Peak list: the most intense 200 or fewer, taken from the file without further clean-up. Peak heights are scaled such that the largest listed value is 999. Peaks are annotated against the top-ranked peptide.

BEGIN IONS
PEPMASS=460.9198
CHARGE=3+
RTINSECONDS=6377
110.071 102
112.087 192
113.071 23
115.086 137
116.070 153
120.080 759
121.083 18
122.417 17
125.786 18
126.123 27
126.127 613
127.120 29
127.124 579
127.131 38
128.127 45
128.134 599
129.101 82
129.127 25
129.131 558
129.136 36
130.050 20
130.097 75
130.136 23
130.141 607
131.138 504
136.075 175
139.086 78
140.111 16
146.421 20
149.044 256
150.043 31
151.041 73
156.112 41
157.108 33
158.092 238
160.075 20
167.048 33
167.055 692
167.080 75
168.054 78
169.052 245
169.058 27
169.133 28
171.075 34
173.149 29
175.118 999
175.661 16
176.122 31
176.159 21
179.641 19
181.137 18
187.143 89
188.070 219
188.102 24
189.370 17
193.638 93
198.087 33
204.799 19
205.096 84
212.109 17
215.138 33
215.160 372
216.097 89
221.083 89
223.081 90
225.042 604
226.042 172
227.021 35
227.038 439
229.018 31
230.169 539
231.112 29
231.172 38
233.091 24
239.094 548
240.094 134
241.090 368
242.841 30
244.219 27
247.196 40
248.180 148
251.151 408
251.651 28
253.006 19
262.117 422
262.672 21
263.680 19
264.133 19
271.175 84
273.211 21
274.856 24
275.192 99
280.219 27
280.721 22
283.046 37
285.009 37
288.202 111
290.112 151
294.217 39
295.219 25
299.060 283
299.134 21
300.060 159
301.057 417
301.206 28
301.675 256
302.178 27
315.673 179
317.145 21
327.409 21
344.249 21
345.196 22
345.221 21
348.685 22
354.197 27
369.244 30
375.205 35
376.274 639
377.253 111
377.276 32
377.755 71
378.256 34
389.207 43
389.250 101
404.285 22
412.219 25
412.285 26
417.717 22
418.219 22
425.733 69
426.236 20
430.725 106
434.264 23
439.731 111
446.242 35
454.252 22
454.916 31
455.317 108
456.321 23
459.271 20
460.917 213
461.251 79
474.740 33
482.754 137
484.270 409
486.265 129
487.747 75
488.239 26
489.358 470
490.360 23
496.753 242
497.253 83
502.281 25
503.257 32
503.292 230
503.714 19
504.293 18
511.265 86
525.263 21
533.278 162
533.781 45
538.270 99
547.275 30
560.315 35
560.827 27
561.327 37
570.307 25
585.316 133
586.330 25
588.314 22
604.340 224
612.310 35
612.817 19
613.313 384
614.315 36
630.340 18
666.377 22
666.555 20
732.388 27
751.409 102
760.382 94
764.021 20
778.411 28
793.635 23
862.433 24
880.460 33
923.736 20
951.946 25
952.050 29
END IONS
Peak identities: 175.118: y1 +R | 288.202: y2 +I | 389.250: y3 +T | 503.292: y4 +N | 604.340: y5 +T | 751.409: y6 +F | 193.638: b1++ +[+229.1629]-R | 251.151: b2++ +D | 630.340: b3 +E | 315.673: b3++ | 389.207: b4++ +F | 439.731: b5++ +T | 496.753: b6++ +N | 547.275: b7++ +T | 157.108: y1-H2O | 158.092: y1-NH3 | 271.175: y2-NH3 | 486.265: y4-NH3 | 586.330: y5-H2O | 862.433: y7-H2O | 484.270: b2-NH3 | 613.313: b3-NH3 | 760.382: b4-NH3 | 430.725: b5-H2O++ | 487.747: b6-H2O++ | 488.239: b6-NH3++ | 538.270: b7-H2O++ | 454.916: precursor-H2O+++ | 460.917: precursor+++ | 299.134: TNT-H2O internal | 317.145: TNT internal | 112.087: imm. R-NH3 | 120.080: imm. F | 230.169: intact tag | 126.123: reporter | 126.127: reporter | 127.120: reporter | 127.124: reporter | 127.131: reporter | 128.127: reporter | 128.134: reporter | 129.127: reporter | 129.131: reporter | 129.136: reporter | 130.136: reporter | 130.141: reporter | 131.138: reporter | 121.083: imm. F 13C | 176.122: y1 13C | 231.172: intact tag 13C | 251.651: b2++ 13C | 461.251: precursor+++ 13C | 497.253: b6++ 13C | 504.293: y4 13C | 614.315: b3-NH3 13C
Peptide call: [+229.1629]-RDEFTNTIR (0.99)
Theoretical neutral mass: 1379.7360 Da; Intensity explained: 47%; From protein: Uncharacterized protein (CHLRE_10g424250v5, A8ICC1); Species: Chlamydomonas reinhardtii; Precursor neutral mass: 1379.738 Da; Order taken from the database: none

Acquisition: Species sampled: Chlamydomonas reinhardtii. The sample: method: TMT 6-plex, Q Exactive Plus. The enzyme used for digestion was trypsin. Fragmentation | HCD.